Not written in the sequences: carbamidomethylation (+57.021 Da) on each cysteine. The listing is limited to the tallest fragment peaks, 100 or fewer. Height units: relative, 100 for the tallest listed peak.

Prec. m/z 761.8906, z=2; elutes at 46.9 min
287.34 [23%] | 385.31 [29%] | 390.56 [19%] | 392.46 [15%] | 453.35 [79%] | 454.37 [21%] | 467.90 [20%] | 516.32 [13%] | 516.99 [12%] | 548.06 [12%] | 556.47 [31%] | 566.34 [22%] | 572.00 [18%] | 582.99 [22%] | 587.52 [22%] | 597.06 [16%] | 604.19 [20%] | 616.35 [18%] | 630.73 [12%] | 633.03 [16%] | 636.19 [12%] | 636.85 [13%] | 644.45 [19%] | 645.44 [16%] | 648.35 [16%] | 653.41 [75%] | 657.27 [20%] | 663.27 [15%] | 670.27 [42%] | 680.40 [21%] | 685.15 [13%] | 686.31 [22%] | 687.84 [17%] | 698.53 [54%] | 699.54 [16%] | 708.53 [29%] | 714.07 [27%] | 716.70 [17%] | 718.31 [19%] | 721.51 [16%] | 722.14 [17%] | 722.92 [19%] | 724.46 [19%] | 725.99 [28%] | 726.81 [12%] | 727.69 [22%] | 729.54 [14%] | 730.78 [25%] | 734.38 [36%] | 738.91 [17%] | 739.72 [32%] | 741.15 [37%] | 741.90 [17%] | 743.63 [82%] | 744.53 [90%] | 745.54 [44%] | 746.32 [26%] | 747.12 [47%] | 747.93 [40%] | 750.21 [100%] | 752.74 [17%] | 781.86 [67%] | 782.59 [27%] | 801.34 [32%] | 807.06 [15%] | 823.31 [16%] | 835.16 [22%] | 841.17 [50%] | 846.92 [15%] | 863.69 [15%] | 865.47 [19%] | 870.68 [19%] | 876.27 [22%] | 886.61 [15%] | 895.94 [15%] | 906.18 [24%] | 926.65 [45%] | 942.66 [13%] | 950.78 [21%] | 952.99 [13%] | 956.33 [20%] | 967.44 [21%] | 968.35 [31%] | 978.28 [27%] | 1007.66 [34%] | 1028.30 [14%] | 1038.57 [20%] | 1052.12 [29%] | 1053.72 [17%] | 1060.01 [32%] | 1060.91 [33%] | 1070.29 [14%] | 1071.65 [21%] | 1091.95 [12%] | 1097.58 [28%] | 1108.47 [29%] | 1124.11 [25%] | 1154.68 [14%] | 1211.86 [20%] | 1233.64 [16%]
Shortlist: {"ALLEESVQSLYDR": 0.99}
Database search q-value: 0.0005
Measured neutral mass: 1521.767 Da
Ions assigned:
y3	453.35
y3 iso1	454.37
b5	556.47
y4	566.34
y5	653.41
y11²⁺	670.27
b7-H2O	724.46
b8	870.68
y8	967.44
b10-NH3	1053.72
b11	1233.64

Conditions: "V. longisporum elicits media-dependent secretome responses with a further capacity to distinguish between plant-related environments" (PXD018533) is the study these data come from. Organism: Verticillium longisporum. Experimental condition: strain: Vl43; material: culture supernatant (exoproteome); medium: simulated xylem medium; time: 4 days in test medium after 4 days pre-culture. Proteolysis: trypsin. How were the spectra acquired? On LTQ Orbitrap Velos, using CID. Low-resolution MS/MS; allow 0.5 m/z on fragment masses.